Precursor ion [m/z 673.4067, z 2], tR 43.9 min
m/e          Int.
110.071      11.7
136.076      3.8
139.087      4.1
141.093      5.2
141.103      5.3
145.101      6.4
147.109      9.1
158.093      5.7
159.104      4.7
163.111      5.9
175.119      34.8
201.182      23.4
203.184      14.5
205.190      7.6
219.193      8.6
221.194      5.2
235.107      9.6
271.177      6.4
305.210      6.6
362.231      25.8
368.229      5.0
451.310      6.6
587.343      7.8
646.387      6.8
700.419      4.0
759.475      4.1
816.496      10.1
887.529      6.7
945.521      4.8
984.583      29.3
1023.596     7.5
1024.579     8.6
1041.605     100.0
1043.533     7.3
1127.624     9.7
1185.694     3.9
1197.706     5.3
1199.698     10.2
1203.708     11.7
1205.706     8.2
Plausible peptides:
1. (+304.21)-GPAGLSSALLR [high]
Chemical formula: C52[13C]7H104N17[15N]O17
Intensity explained: 33%
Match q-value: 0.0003
Measured neutral mass: 1344.799 Da
Residues the ladder does not order: S6-A8
Assignments: 175.12 (y1 +R) | 646.39 (y6) | 759.48 (y7 +L) | 816.50 (y8 +G) | 887.53 (y9 +A) | 984.58 (y10 +P) | 362.23 (b1 +(+304.21)-G) | 587.34 (b4 +PAG) | 700.42 (b5 +L) | 945.52 (b8 +SSA) | 158.09 (y1-NH3) | 271.18 (y2-NH3) | 305.21 (whole tag)

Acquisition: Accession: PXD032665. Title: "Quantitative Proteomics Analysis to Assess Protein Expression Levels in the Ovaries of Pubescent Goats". The sample originates from Capra hircus. The sample: strain: Anhui white goat; material: ovary; itraq mix: prepubertal and pubertal ovaries. Digested with trypsin. The instrument used was Q Exactive HF.